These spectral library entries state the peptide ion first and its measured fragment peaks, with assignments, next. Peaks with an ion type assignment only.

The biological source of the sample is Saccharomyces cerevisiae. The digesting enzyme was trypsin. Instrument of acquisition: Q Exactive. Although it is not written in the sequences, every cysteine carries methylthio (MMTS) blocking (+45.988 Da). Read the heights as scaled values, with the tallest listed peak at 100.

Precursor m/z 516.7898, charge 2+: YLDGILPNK
84.081 [16] = imm. K-NH3
86.097 [85] = imm. L/I
129.102 [22] = y1-H2O
130.086 [12] = y1-NH3
136.075 [100] = imm. Y
147.112 [15] = y1
212.103 [8] = internal PN
249.159 [57] = a2
261.156 [3] = y2
277.153 [4] = b2
286.139 [9] = internal LDG
341.181 [4] = y3-NH3
358.208 [55] = y3
392.182 [3] = b3
399.221 [3] = internal LDGI
471.291 [11] = y4
641.402 [4] = y6
756.423 [24] = y7
How sure: 0.99